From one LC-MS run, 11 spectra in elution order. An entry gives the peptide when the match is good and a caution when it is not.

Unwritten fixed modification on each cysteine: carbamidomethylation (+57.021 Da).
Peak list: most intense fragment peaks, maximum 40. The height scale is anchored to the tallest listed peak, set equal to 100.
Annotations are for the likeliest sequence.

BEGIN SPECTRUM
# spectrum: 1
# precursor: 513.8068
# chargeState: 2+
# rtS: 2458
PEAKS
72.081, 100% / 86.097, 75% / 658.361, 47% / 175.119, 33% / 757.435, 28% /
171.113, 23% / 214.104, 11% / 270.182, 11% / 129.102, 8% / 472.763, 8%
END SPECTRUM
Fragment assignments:
- y1, 175.119
- y7, 658.361
- y8, 757.435
- b2, 171.113
- b3, 270.182
- immonium V, 72.081
- immonium L/I, 86.097
Sequences that fit:
1) IGVVGGGQLAR: 0.90
PTMs: none
Formula: C44H79N15O13
Mass error: +0.8 ppm

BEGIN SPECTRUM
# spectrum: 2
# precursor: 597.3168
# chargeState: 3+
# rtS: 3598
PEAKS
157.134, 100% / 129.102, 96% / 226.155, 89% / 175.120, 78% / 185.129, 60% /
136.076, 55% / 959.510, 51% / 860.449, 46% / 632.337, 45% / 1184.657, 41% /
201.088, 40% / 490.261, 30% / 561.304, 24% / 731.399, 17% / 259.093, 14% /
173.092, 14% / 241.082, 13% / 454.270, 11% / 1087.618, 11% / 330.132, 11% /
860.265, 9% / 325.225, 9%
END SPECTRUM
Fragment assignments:
- y1, 175.120
- y4, 490.261
- y5, 561.304
- y6, 632.337
- y7, 731.399
- y8, 860.449
- y9, 959.510
- y10, 1087.618
- y11, 1184.657
- b2, 185.129
- a2, 157.134
- int. AE-CO, 173.092
- int. AE, 201.088
- int. PK, 226.155
- int. EE-H2O, 241.082
- int. EE, 259.093
- int. PKV, 325.225
- int. AEE, 330.132
- int. PKVE, 454.270
- immonium Y, 136.076
Sequences that fit:
1) LAEEYPKVEVAASLDR: 0.99
PTMs: none
Formula: C79H128N20O27
Mass error: +1.6 ppm

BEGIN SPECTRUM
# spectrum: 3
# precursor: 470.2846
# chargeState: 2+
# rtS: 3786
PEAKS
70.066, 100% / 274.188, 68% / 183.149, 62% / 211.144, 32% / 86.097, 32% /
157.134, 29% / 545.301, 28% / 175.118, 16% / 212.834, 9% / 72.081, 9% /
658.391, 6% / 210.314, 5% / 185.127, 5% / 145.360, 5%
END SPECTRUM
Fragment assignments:
- y1, 175.118
- y2, 274.188
- y5, 545.301
- y6, 658.391
- b2, 185.127
- a2, 157.134
- int. LP-CO, 183.149
- int. LP, 211.144
- immonium P, 70.066
- immonium V, 72.081
- immonium L/I, 86.097
Sequences that fit:
1) ALPLVGDVR: 0.70
2) ALPIVGDVR: 0.25
I/L variants: identical fragment masses.

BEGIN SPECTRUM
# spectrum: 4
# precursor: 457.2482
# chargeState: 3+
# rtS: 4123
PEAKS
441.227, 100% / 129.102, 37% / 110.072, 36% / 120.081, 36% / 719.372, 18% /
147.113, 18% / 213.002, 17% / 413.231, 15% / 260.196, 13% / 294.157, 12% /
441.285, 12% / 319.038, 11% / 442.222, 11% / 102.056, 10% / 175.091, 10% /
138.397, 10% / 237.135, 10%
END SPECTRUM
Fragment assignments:
- y1, 147.113
- y2, 260.196
- y7, 719.372
- b2, 237.135
- b3, 294.157
- b4, 441.227
- y1-H2O, 129.102
- a4, 413.231
- immonium E, 102.056
- immonium H, 110.072
- immonium F, 120.081
Sequences that fit:
1) HVGFPIAMEGALK: 0.99
PTMs: none
Formula: C63H100N16O16S
Mass error: +0.3 ppm

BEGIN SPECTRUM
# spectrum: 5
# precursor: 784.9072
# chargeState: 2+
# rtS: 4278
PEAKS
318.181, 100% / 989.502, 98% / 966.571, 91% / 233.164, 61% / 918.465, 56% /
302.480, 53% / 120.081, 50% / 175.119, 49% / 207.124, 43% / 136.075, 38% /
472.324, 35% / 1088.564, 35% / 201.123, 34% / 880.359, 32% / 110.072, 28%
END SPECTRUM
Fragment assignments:
- y1, 175.119
- y9, 918.465
- y10, 989.502
- y11, 1088.564
- b3, 318.181
- a2, 233.164
- immonium F, 120.081
- immonium Y, 136.075
Sequences that fit:
1) LFGYVASGVVANESR: 0.90
PTMs: none
Formula: C70H109N19O22
Mass error: +0.2 ppm

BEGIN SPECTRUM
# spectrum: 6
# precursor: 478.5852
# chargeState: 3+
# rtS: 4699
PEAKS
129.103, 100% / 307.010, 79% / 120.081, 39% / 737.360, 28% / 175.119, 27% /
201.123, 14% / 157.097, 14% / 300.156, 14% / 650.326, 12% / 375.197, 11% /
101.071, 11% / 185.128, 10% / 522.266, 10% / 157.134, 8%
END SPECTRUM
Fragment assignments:
- y1, 175.119
- y3, 375.197
- y4, 522.266
- y6, 650.326
- y7, 737.360
- b2, 157.097
- a2, 129.103
- int. LA-CO, 157.134
- int. LA, 185.128
- int. LAD, 300.156
- immonium Q, 101.071
- immonium F, 120.081
Sequences that fit:
1) GVLADIQSGAFAER: 0.90
PTMs: none
Formula: C62H100N18O21
Mass error: +1.9 ppm

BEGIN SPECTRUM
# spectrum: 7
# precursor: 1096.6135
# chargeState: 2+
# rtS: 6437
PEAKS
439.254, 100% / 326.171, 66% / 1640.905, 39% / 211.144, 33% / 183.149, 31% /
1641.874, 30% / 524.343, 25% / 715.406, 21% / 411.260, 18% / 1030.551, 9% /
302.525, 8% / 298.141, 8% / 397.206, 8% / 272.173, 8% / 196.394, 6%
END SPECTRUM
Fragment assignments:
- y7, 715.406
- y10, 1030.551
- b2, 211.144
- b4, 439.254
- a2, 183.149
- a4, 411.260
- int. PAE, 298.141
- int. PID, 326.171
- int. DIPA, 397.206
Sequences that fit:
1) LPIDIPAEVTITVDGQAVNVK: 0.90
PTMs: none
Formula: C98H166N24O32
Mass error: +1.1 ppm

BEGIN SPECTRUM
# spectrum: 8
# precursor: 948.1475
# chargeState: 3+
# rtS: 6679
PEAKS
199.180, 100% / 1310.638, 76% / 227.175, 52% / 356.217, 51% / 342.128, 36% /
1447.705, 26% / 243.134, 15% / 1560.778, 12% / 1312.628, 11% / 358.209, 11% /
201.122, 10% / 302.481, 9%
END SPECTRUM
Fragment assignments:
- y12, 1310.638
- y13, 1447.705
- y14, 1560.778
- b2, 227.175
- b3, 356.217
- a2, 199.180
- int. IE, 243.134
- int. EPD, 342.128
- int. PFI, 358.209
Sequences that fit:
1) LIEVEPDEPFILHPGEFALGSTFER: 0.60

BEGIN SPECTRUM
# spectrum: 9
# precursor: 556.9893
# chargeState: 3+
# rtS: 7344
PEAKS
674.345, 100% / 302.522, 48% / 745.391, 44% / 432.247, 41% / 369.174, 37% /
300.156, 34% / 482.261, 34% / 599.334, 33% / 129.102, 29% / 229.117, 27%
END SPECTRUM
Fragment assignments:
- y4, 432.247
- y7, 674.345
- y8, 745.391
- b6, 599.334
- y1-H2O, 129.102
- y6-H2O^2+, 300.156
- int. DL, 229.117
Sequences that fit:
1) VSLADLIVLAGNAGVEK: 0.90
PTMs: none
Formula: C74H129N19O24
Mass error: +0.2 ppm

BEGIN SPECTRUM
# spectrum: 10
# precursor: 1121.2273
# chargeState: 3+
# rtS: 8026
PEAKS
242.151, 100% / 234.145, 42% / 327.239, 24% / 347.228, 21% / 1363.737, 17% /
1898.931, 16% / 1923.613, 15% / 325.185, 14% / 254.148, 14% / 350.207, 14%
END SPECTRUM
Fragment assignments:
- y2, 234.145
- y3, 347.228
- y12, 1363.737
- y17, 1898.931
- b3, 242.151
Sequences that fit:
1) ALGLTTEDIMAEFAGYDSIEETLSKDTILSK: 0.60

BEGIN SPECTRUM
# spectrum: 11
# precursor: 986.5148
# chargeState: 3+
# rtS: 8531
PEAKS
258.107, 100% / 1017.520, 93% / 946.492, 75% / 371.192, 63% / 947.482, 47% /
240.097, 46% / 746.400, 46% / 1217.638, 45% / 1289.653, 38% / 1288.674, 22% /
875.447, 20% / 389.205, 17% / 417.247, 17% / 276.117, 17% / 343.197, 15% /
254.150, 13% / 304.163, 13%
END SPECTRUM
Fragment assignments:
- y2, 304.163
- y3, 417.247
- y6, 746.400
- y7, 875.447
- y8, 946.492
- y9, 1017.520
- y11, 1217.638
- y12, 1288.674
- b3, 276.117
- b4, 389.205
- b3-H2O, 258.107
- b4-H2O, 371.192
- int. ALAS, 343.197
Sequences that fit:
1) STSIPLSVTAQAEEAALASLAAESELLER: 0.90
PTMs: none
Formula: C126H213N33O48
Mass error: -0.5 ppm

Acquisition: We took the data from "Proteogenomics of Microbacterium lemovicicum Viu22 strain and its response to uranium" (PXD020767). Species of origin: Microbacterium sp. LEw-1055. Sample conditions: strain: Viu22. Proteins were subjected to digestion with trypsin. Spectrometer: Q Exactive HF.